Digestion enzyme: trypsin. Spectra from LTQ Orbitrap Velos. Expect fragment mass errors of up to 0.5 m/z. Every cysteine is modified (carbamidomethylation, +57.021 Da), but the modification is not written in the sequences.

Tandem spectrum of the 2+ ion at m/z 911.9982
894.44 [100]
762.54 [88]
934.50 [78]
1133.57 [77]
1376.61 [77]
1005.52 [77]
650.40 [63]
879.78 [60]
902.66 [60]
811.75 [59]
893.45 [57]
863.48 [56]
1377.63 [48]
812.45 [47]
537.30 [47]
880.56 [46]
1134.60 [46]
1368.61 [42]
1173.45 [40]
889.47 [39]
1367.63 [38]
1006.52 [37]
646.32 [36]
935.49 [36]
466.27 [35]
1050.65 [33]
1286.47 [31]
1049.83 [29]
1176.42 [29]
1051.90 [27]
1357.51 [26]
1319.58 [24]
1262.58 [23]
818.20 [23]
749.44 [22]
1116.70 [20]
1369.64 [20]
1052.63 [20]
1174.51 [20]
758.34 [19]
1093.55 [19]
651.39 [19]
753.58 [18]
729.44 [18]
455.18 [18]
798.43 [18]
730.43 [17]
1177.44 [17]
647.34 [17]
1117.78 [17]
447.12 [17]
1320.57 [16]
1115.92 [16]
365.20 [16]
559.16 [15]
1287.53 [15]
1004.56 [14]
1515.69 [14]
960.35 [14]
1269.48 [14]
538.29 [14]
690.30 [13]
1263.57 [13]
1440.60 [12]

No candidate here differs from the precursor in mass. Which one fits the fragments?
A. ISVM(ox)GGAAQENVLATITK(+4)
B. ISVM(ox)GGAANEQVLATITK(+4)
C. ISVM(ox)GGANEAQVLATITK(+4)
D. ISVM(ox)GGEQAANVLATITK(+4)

(D)
Matching the b and y ions to the spectrum gives 16 for A, 15 for B, 14 for C and 22 for D.

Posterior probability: 99%
Labelled peaks: y3 (365.20) | y4 (466.27) | y5 (537.30) | y6 (650.40) | y7 (749.44) | y8 (863.48) | y9 (934.50) | y10 (1005.52) | y11 (1133.57) | y12 (1262.58) | y13 (1319.58) | y14 (1376.61) | y15++ (762.54) | y16++ (811.75) | b4 (447.12) | b7 (690.30) | b8 (818.20) | b9 (889.47) | b10 (960.35) | b12 (1173.45) | b13 (1286.47) | b14 (1357.51) | b13-NH3 (1269.48) | b15-H2O (1440.60) | parent-H2O++ (902.66) | y5 isotope (538.29) | y6 isotope (651.39) | y9 isotope (935.49) | y10 isotope (1006.52) | y11 isotope (1134.60) | b12 isotope (1174.51) | y12 isotope (1263.57) | b13 isotope (1287.53) | y13 isotope (1320.57) | y14 isotope (1377.63)